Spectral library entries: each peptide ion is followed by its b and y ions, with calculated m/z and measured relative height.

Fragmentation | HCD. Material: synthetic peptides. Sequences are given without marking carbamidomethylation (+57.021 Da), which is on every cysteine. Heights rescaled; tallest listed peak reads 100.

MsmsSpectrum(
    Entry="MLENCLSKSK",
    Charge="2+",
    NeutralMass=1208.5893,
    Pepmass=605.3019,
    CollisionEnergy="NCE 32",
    moz=[147.11, 234.14, 245.13, 361.70, 362.24, 374.17, 418.72, 449.27, 483.24, 488.22, 488.73, 539.78, 562.36, 648.25, 722.39, 761.33, 836.43, 848.36, 965.47, 976.46, 1063.49, 1078.56],
    rel_int=[12, 33, 65, 2, 15, 14, 8, 34, 25, 6, 1, 46, 18, 5, 25, 1, 59, 1, 100, 3, 4, 23],
    ion=["y1+", "y2+", "b2+", "y6++", "y3+", "b3+", "y7++", "y4+", "y8++", "b4+", "b8++", "y9++", "y5+", "b5+", "y6+", "b6+", "y7+", "b7+", "y8+", "b8+", "b9+", "y9+"]
)

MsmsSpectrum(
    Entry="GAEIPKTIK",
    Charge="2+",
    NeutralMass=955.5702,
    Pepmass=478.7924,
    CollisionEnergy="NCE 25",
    moz=[129.07, 147.11, 258.11, 260.20, 293.70, 349.20, 350.24, 361.24, 371.19, 414.76, 450.28, 468.25, 489.34, 586.39, 596.34, 697.39, 699.48, 810.47, 828.52],
    rel_int=[25, 12, 61, 2, 2, 1, 5, 4, 10, 22, 8, 1, 2, 100, 1, 3, 19, 7, 15],
    ion=["b2+", "y1+", "b3+", "y2+", "y5++", "b7++", "y6++", "y3+", "b4+", "y7++", "y8++", "b5+", "y4+", "y5+", "b6+", "b7+", "y6+", "b8+", "y7+"]
)

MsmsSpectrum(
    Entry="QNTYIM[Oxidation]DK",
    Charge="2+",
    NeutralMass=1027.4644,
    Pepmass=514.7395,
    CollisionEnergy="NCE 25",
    moz=[147.11, 243.11, 262.14, 343.16, 344.16, 393.69, 409.18, 450.71, 507.22, 522.26, 685.32, 767.34, 786.37, 882.37, 900.41],
    rel_int=[7, 17, 20, 4, 5, 15, 65, 1, 2, 100, 49, 1, 44, 2, 10],
    ion=["y1+", "b2+", "y2+", "y5++", "b3+", "y6++", "y3+", "y7++", "b4+", "y4+", "y5+", "b6+", "y6+", "b7+", "y7+"]
)

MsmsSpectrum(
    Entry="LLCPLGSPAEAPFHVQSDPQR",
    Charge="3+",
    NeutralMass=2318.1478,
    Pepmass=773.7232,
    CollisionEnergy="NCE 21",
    moz=[175.12, 227.18, 387.21, 400.23, 483.74, 484.26, 597.34, 605.80, 641.32, 654.36, 730.35, 741.40, 789.89, 829.42, 833.40, 861.91, 918.46, 960.47, 966.98, 1047.00, 1210.60],
    rel_int=[1, 8, 44, 10, 1, 1, 4, 2, 3, 2, 2, 4, 20, 1, 8, 17, 3, 4, 100, 11, 2],
    ion=["y1+", "b2+", "b3+", "y3+", "y8++", "b4+", "b5+", "y10++", "y11++", "b6+", "y6+", "b7+", "y14++", "y7+", "y15++", "y16++", "y17++", "b18++", "y18++", "y19++", "y10+"]
)

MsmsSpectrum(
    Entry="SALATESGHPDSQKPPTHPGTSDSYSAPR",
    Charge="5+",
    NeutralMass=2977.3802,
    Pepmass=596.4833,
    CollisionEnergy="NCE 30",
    moz=[159.08, 172.11, 175.12, 215.62, 272.16, 297.16, 340.67, 343.21, 430.24, 523.91, 569.26, 593.30, 637.79, 638.31, 660.32, 680.34, 709.00, 717.34, 736.84, 754.69, 773.70, 785.37, 795.36, 802.71, 845.72, 849.42, 879.40, 879.40, 882.40, 903.08, 903.08, 956.96, 983.44, 1014.47, 1040.46, 1063.00, 1137.52],
    rel_int=[66, 3, 11, 2, 40, 11, 2, 25, 100, 12, 52, 23, 4, 8, 18, 20, 18, 5, 12, 5, 9, 65, 7, 26, 20, 7, 28, 28, 6, 17, 17, 3, 5, 4, 6, 17, 16],
    ion=["b2+", "y3++", "y1+", "y4++", "b3+", "y5++", "y6++", "y3+", "y4+", "y15+++", "y11++", "y5+", "y12++", "y18+++", "b7+", "y6+", "y20+++", "b8+", "y14++", "y21+++", "y22+++", "y15++", "y7+", "y23+++", "y24+++", "y16++", "b26+++", "y25+++", "y8+", "b27+++", "y26+++", "y18++", "y9+", "y19++", "y10+", "y20++", "y11+"]
)